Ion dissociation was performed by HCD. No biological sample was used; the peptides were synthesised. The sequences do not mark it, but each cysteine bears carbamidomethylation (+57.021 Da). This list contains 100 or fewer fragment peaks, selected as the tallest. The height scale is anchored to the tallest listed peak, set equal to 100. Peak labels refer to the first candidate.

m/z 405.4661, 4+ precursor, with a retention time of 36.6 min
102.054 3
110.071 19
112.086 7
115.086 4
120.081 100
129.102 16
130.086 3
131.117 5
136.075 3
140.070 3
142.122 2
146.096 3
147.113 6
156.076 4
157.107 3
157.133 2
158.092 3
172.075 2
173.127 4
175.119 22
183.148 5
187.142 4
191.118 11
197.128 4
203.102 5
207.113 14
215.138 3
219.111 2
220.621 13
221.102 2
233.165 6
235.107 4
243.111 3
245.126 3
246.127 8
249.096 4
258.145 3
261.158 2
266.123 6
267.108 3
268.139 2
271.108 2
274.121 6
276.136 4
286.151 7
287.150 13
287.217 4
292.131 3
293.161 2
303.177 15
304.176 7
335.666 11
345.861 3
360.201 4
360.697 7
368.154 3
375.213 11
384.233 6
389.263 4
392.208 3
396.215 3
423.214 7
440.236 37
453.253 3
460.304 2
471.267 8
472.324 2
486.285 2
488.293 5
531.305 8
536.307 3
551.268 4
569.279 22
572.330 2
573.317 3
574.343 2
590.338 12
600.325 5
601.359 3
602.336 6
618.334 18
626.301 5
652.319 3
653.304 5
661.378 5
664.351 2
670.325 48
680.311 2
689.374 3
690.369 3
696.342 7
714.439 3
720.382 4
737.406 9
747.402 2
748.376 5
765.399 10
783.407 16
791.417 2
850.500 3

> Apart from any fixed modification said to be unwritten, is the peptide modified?
No, none.

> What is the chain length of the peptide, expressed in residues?
It contains 13 residues.

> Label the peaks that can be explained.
[(175.119, "y1"), (303.177, "y2"), (440.236, "y3"), (220.621, "y3++"), (569.279, "y4"), (670.325, "y5"), (335.666, "y5++"), (783.407, "y6"), (392.208, "y6++"), (219.111, "b2"), (375.213, "b3"), (488.293, "b4"), (602.336, "b5"), (689.374, "b6"), (157.107, "y1-H2O"), (158.092, "y1-NH3"), (286.151, "y2-NH3"), (551.268, "y4-H2O"), (276.136, "y4-H2O++"), (652.319, "y5-H2O"), (653.304, "y5-NH3"), (765.399, "y6-H2O"), (471.267, "b4-NH3"), (293.161, "b5-NH3++"), (191.118, "a2"), (460.304, "a4"), (574.343, "a5"), (661.378, "a6"), (187.142, "int LT-CO"), (197.128, "int LT-H2O"), (207.113, "int SF-CO"), (215.138, "int LT"), (233.165, "int FL-CO"), (235.107, "int SF"), (249.096, "int EH-H2O"), (261.158, "int FL"), (266.123, "int HQ"), (267.108, "int EH"), (304.176, "int FR"), (368.154, "int TEH"), (384.233, "int RLN"), (531.305, "int FRLN"), (102.054, "imm E"), (110.071, "imm H"), (112.086, "imm R-NH3"), (120.081, "imm F")]

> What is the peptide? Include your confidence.
1. AFRLNSFLTEHQR	99%

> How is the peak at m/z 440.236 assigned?
You are looking at y3 at m/z 440.236, which corresponds to the last 3 residues (HQR), charge 1+.

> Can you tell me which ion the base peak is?
The peak at m/z 120.081 is imm F: the immonium ion of phenylalanine.

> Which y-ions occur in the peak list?
y1, y2, y3, y4, y5 and y6.

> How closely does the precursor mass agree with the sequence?
The calculated m/z comes out at 405.4667, for an error of -1.4 ppm.